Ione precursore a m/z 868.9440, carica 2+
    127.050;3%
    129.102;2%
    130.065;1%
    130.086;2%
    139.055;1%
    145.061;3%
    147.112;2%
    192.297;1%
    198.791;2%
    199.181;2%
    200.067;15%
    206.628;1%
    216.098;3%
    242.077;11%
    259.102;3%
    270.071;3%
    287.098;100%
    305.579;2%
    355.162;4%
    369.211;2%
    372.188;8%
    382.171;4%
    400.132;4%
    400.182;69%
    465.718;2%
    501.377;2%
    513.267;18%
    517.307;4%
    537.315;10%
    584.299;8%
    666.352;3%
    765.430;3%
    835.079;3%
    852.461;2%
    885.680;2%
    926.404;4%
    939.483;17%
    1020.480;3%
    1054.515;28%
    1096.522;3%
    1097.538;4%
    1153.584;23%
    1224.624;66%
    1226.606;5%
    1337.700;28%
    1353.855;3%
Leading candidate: [Carbamidomethyl]-DNLIAVDSSVESFRK, probability 60%; else D[Carbamidomethyl]NLIAVDSSVESFRK, probability 10%
Positional isomers that this scan does not fully resolve.
Identified fragments (first sequence):
    127.050;3% unknown
    129.102;2% y1-H2O
    130.065;1% unknown
    130.086;2% y1-NH3
    139.055;1% unknown
    145.061;3% a1
    147.112;2% y1
    192.297;1% unknown
    198.791;2% unknown
    199.181;2% unknown
    200.067;15% unknown
    206.628;1% unknown
    216.098;3% unknown
    242.077;11% unknown
    259.102;3% a2
    270.071;3% b2-NH3
    287.098;100% b2
    305.579;2% unknown
    355.162;4% unknown
    369.211;2% unknown
    372.188;8% a3
    382.171;4% b3-H2O
    400.132;4% unknown
    400.182;69% b3
    465.718;2% unknown
    501.377;2% unknown
    513.267;18% b4
    517.307;4% unknown
    537.315;10% y4
    584.299;8% b5
    666.352;3% y5
    765.430;3% y6
    835.079;3% unknown
    852.461;2% y7
    885.680;2% unknown
    926.404;4% unknown
    939.483;17% y8
    1020.480;3% unknown
    1054.515;28% y9
    1096.522;3% unknown
    1097.538;4% unknown
    1153.584;23% y10
    1224.624;66% y11
    1226.606;5% unknown
    1337.700;28% y12
    1353.855;3% unknown

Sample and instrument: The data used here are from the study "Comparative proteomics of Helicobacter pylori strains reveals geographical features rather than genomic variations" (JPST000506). The sample: organism: Helicobacter pylori. Proteolysis: trypsin.